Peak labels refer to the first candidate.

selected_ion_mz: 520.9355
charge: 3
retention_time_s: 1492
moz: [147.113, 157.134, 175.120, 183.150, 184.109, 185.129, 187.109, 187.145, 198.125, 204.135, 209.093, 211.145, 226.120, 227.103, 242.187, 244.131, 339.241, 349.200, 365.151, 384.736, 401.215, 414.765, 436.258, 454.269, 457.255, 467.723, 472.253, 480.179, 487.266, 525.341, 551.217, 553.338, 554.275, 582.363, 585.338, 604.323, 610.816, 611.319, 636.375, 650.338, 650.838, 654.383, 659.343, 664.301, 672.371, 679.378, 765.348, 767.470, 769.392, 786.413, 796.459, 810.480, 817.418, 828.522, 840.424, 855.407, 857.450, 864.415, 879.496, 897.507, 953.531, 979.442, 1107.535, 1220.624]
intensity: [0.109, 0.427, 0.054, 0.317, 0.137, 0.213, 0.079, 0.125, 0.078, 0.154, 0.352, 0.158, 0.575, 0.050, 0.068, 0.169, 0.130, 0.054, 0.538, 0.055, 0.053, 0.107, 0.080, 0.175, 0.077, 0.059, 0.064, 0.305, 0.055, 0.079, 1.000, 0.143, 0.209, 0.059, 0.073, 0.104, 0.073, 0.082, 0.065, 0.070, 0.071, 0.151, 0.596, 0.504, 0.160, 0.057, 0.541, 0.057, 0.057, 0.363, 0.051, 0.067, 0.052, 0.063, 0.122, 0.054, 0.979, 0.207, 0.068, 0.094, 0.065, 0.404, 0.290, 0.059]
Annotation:
m/z 147.113: y1
m/z 157.134: internal-IA-CO
m/z 183.150: internal-PL-CO
m/z 185.129: internal-IA
m/z 187.109: y2-NH3
m/z 204.135: y2
m/z 211.145: internal-PL
m/z 226.120: b2-H2O
m/z 227.103: b2-NH3
m/z 242.187: internal-LK
m/z 244.131: b2
m/z 339.241: internal-KPL
m/z 349.200: b6^2
m/z 365.151: y3
m/z 436.258: b4-H2O
m/z 454.269: b4
m/z 480.179: y4
m/z 551.217: y5
m/z 553.338: internal-PLKDV
m/z 554.275: y10^2
m/z 582.363: b5
m/z 610.816: y11^2
m/z 611.319: y11^2 iso1
m/z 650.338: y12-H2O^2
m/z 650.838: y12-H2O^2 iso1
m/z 654.383: internal-PLKDVT
m/z 659.343: y12^2
m/z 664.301: y6
m/z 679.378: b6-H2O
m/z 765.348: y7
m/z 796.459: b7
m/z 864.415: y8
m/z 879.496: b8-H2O
m/z 897.507: b8
m/z 979.442: y9
m/z 1107.535: y10
m/z 1220.624: y11
Likeliest peptide: DKPLKDVTIADC(+58.01)GK, probability 0.99
Mods: carboxymethylation on C12; Molecular formula: C66H113N17O24S; Theoretical neutral mass: 1559.7865 Da; Matched intensity: 70%; Bond coverage: 12 of 13; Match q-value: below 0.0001; Protein match: Peptidyl-prolyl cis-trans isomerase (PPIB, A0A286ZW70); Protein's organism: Sus scrofa; Observed mass: 1559.785 Da

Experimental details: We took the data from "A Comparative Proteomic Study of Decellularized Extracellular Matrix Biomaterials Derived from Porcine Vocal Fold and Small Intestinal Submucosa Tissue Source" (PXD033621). The sample comes from Sus scrofa. Recorded for this sample: material: vocal fold; treatment: decellularized. Proteins were digested with trypsin. Spectra from Orbitrap Fusion.